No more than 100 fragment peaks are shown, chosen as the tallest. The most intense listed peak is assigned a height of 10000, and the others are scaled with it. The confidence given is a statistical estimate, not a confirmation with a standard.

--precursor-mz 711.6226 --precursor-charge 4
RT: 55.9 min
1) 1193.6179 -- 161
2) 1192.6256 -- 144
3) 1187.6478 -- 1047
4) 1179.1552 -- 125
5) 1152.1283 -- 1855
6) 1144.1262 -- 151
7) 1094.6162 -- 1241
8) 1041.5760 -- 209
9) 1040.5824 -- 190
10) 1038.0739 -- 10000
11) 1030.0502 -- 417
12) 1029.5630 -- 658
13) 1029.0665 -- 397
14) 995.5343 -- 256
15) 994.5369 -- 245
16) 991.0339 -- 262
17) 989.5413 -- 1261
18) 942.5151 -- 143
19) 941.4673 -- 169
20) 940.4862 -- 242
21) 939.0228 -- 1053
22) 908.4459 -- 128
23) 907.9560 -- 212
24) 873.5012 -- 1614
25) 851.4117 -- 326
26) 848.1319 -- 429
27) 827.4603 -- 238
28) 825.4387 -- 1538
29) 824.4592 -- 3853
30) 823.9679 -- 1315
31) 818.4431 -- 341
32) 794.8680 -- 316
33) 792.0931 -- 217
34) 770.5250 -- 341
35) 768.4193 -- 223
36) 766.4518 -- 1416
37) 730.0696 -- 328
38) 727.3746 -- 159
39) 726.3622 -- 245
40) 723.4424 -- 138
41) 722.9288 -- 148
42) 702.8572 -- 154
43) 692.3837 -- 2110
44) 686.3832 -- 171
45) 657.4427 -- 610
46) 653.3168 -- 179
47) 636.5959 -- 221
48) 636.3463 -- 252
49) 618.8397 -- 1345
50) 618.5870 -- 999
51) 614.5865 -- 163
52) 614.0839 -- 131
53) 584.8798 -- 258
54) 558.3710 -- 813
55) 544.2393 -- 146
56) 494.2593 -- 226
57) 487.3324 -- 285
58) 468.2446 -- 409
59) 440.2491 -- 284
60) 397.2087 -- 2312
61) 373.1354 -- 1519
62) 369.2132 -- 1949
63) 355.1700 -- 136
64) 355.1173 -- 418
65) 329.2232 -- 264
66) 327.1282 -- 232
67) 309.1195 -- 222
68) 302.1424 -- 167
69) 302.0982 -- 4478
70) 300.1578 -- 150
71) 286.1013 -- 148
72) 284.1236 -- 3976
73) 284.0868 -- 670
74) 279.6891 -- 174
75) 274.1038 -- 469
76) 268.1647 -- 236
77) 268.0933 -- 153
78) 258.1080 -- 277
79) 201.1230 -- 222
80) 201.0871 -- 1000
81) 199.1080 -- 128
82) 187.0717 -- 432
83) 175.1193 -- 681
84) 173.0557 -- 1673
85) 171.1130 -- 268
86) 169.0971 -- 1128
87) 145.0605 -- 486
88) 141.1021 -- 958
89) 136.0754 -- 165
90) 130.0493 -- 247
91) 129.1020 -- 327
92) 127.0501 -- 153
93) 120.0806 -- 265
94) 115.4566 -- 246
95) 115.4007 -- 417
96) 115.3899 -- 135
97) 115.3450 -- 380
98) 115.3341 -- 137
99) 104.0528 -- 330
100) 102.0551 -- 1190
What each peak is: y1 +R = 175.12, y4 +ALK = 487.33, y5 +A = 558.37, y5 2+ = 279.69, y6 +V = 657.44, y6 2+ = 329.22, y7 +I = 770.53, y10 2+ +REL = 584.88, y12 2+ +FE = 722.93, y13 2+ +S = 766.45, y14 2+ +D = 823.97, y15 2+ +V = 873.50, y16 2+ +M = 939.02, y17 2+ +T = 989.54, y18 2+ +P = 1038.07, y18 3+ = 692.38, y19 2+ +L = 1094.62, y19 3+ = 730.07, y20 2+ +D = 1152.13, y20 3+ = 768.42, y21 2+ +A = 1187.65, y21 3+ = 792.09, y22 3+ +P = 824.46, y23 3+ +A = 848.13, y23 4+ = 636.35, b2 +DG = 173.06, b3 +E = 302.10, b4 +A = 373.14, y18-H2O 2+ = 1029.07, y18-NH3 2+ = 1029.56, b3-H2O = 284.09, a2 = 145.06, a3 = 274.10, internal AP-CO = 141.10, internal AP = 169.10, internal VA = 171.11, internal GE = 187.07, internal PT = 199.11, internal EA = 201.09, internal GEA = 258.11, internal PAD = 284.12, internal ADL = 300.16, internal PADL = 397.21, internal PADLP = 494.26, Imm-E = 102.06, Imm-M = 104.05, Imm-F = 120.08, y23 4+ 13C = 636.60
Call: DGEAPADLPTMVDSFERELIVAALKR (near certain, 99%)
PTMs: none; Calculated monoisotopic mass: 2842.4535 Da; Precursor mass error: +2.7 ppm; Intensity explained: 77%; Bond coverage: 19 of 25; From protein: Transcriptional regulator, NifA subfamily, Fis Family (Amuc_0366, B2UMZ9); Organism: Akkermansia muciniphila; Residues the ladder does not order: D1-G2, F15-E16, R17-L19, A23-K25

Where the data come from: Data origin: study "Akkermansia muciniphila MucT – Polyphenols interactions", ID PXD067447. Source organism: Akkermansia muciniphila ATCC BAA-835. Recorded for this sample: strain: MucT (ATCC BAA-835); material: cells; medium: basal medium; treatment: vehicle control; time: 12 h. Cleaved with trypsin. Which instrument and fragmentation? Orbitrap Exploris 480 and HCD.